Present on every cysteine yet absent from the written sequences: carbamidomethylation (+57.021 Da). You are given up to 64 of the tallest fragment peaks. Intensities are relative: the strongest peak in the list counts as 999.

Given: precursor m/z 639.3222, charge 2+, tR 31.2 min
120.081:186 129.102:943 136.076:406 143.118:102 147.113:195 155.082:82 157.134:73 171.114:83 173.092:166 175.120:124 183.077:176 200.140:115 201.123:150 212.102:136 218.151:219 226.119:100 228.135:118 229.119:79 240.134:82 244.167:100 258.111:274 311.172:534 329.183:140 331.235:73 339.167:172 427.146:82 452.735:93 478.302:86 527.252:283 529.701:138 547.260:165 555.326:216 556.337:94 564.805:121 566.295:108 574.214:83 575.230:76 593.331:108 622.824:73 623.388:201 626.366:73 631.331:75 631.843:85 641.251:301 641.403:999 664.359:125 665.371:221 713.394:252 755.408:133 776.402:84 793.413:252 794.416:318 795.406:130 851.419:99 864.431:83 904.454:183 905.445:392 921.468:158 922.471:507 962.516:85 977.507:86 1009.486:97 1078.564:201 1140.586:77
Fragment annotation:
mz,ion
147.113,y1
218.151,y2
331.235,y3
478.302,y4
593.331,y5
664.359,y6
793.413,y7
921.468,y8
258.111,b3
129.102,y1-H2O
200.140,y2-H2O
201.123,y2-NH3
904.454,y8-NH3
566.295,y11-NH3++
183.077,b2-H2O
339.167,b4-H2O
173.092,a2
228.135,int AGV
120.081,imm. F
Peptide call: EAGVQEADFLAK
Estimated probability: 99%
Modifications: none
Molecular formula: C56H88N14O20
Calculated monoisotopic mass: 1276.6299 Da
Error: -0.1 ppm
Backbone bonds with an ion: 9 of 11
Stretches of unproven order: E1-G3

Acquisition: enzyme=trypsin. Which instrument and fragmentation? LTQ Orbitrap Elite and HCD.